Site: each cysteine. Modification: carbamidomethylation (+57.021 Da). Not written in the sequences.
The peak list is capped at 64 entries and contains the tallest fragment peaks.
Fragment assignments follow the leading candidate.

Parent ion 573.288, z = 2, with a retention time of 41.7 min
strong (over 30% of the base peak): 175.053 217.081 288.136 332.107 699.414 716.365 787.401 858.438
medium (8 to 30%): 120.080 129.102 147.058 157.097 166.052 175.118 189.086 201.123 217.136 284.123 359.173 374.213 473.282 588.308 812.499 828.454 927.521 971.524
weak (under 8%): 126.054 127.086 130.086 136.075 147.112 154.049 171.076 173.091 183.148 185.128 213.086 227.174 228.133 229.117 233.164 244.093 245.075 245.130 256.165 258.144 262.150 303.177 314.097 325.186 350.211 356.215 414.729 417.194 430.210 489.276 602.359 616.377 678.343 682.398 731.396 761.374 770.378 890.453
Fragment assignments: 175.118 [y1 +R]; 303.177 [y2 +Q]; 374.213 [y3 +A]; 473.282 [y4 +V]; 588.308 [y5 +D]; 716.365 [y6 +Q]; 787.401 [y7 +A]; 858.438 [y8 +A]; 971.524 [y9 +L]; 175.053 [b1 +[+43.0058]-M]; 288.136 [b2 +L]; 359.173 [b3 +A]; 430.210 [b4 +A]; 770.378 [y7-NH3]; 147.058 [a1]; 185.128 [LA internal]; 244.093 [QD internal]; 256.165 [LAA internal]
Candidate: [+43.0058]-MLAAQDVAQR
Confidence: 99%
Close rivals: none in contention
PTMs: carbamylation on the N-terminus; Chemical formula: C46H80N16O16S; Calculated monoisotopic mass: 1144.5659 Da; Protein: Small ribosomal subunit protein uS11 (RPS14, P62263); Location: 75-84; Measured neutral mass: 1144.561 Da; Residues whose order the peaks leave open: none

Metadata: Material from Homo sapiens was analysed. Sample details: run type: fraction series; strain: HEK293; material: cells; dose: 1 mg peptide; fraction: 01. Fragmentation was done with HCD.